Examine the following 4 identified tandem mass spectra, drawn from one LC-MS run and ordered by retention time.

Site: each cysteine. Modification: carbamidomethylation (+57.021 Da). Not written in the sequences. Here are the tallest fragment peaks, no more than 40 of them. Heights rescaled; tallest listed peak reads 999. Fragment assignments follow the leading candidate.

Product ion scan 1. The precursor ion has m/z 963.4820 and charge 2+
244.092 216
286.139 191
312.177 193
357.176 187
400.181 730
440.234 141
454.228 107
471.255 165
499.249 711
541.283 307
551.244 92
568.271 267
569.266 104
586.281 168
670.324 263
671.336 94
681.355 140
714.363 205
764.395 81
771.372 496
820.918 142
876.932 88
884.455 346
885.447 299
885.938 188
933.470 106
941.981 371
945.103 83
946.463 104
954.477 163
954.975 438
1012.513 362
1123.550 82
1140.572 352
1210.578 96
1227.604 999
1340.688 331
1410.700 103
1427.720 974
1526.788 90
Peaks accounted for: {"y2": 312.177, "y3": 440.234, "y4": 541.283, "y5": 670.324, "y6": 771.372, "y7": 884.455, "y8": 1012.513, "y9": 1140.572, "y10": 1227.604, "y11": 1340.688, "y12": 1427.720, "y12++": 714.363, "y13": 1526.788, "y14++": 820.918, "y15++": 885.447, "b2": 286.139, "b3": 400.181, "b4": 499.249, "b5": 586.281, "y9-NH3": 1123.550, "y10-NH3": 1210.578, "y12-NH3": 1410.700, "y15-NH3++": 876.932, "b5-H2O": 568.271, "b6-H2O": 681.355, "a4": 471.255, "prec-H2O++": 954.477, "prec-NH3++": 954.975, "int(EN)": 244.092}
ID: [+43.0058]-LENVSLSQQLTETQHR, probability 0.99
Mods: carbamylation on the N-terminus
Calculated monoisotopic mass: 1924.9603 Da
Mass error: -5.6 ppm
Backbone bonds with an ion: 14 of 15
Protein match: Golgin subfamily A member 3 (GOLGA3, Q08378)
Measured neutral mass: 1924.949 Da

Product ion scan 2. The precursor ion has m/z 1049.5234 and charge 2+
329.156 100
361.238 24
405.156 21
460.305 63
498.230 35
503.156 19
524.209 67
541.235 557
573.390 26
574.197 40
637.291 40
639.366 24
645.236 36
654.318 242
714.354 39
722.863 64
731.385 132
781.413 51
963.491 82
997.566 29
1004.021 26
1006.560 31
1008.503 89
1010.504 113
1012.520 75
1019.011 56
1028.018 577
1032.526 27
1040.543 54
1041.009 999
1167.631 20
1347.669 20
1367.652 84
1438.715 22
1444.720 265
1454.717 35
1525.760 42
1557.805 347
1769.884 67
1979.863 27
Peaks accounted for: {"y6": 731.385, "y11": 1347.669, "y12": 1444.720, "y12++": 722.863, "y13": 1557.805, "y15": 1769.884, "y16++": 963.491, "b2": 329.156, "b4": 541.235, "b5": 654.318, "b11": 1367.652, "y3-NH3": 405.156, "y6-NH3": 714.354, "b4-NH3": 524.209, "b5-NH3": 637.291, "prec-NH3++": 1041.009}
ID: [+43.0058]-ERPDLPPVQYEPVLCSR, probability 0.90
Mods: carbamylation on the N-terminus
Calculated monoisotopic mass: 2097.0313 Da
Mass error: +0.4 ppm
Backbone bonds with an ion: 6 of 16
Protein match: Protein transport protein Sec23B (SEC23B, Q15437)
Measured neutral mass: 2097.032 Da

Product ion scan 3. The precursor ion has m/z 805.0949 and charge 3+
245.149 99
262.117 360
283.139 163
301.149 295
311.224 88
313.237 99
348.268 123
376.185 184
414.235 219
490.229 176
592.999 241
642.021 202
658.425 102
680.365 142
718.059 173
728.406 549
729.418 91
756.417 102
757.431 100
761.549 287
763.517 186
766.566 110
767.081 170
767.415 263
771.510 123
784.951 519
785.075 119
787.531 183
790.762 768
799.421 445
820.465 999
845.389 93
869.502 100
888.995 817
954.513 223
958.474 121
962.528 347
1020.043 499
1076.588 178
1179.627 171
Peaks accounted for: {"y12++": 728.406, "y13++": 784.951, "y14++": 820.465, "y15++": 888.995, "y16++": 962.528, "y17++": 1020.043, "y17+++": 680.365, "y18++": 1076.588, "y18+++": 718.059, "y19+++": 767.081, "b2": 262.117, "b4": 490.229, "b7": 845.389, "b8": 958.474, "prec-NH3+++": 799.421, "int(FLD)": 376.185, "y19+++ isotope": 767.415}
ID: [+43.0058]-AFLDFHALPYQVVEVNPVRR, probability 0.90
Mods: carbamylation on the N-terminus
Calculated monoisotopic mass: 2412.2702 Da
Mass error: -3.1 ppm
Backbone bonds with an ion: 8 of 19
Protein match: Prostaglandin E synthase 2 (PTGES2, Q9H7Z7)
Measured neutral mass: 2412.263 Da

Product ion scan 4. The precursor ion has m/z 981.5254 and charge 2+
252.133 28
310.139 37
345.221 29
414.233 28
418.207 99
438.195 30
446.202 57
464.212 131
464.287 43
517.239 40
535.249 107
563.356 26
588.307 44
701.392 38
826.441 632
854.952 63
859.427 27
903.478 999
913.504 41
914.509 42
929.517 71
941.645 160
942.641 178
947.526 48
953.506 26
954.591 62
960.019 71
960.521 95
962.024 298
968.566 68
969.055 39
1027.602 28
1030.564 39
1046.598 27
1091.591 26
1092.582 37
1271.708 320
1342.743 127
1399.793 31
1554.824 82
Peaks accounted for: {"y3": 345.221, "y6": 588.307, "y7": 701.392, "y9": 947.526, "y10": 1046.598, "y13": 1271.708, "y14": 1342.743, "y16": 1554.824, "y17++": 826.441, "y18++": 854.952, "y19++": 903.478, "y9-H2O": 929.517, "int(PGP)": 252.133, "int(PPD)": 310.139, "int(PDAPG)": 438.195, "int(PGPPD)": 464.212, "int(PGPPDA)": 535.249}
ID: [+43.0058]-LPGPPDAPGAVFVLGGEGLR, probability 0.99
Mods: carbamylation on the N-terminus
Calculated monoisotopic mass: 1961.0371 Da
Mass error: -0.4 ppm
Backbone bonds with an ion: 11 of 19
Protein match: Chronophin (PDXP, Q96GD0)
Measured neutral mass: 1961.036 Da

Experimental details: The sample under study is from Homo sapiens. BT-474 cell lysates digested; full proteome fractionated by hydrophilic strong anion exchange (24 fractions) and phosphopeptides enriched and fractionated (4 fractions); LC-MS/MS on a Q Exactive. Sample conditions: strain: BT-474; material: cultured breast cancer cells; extract: full proteome, hydrophilic strong anion exchange fractionation; fraction: 8. The digest was prepared with trypsin. Ions fragmented via HCD.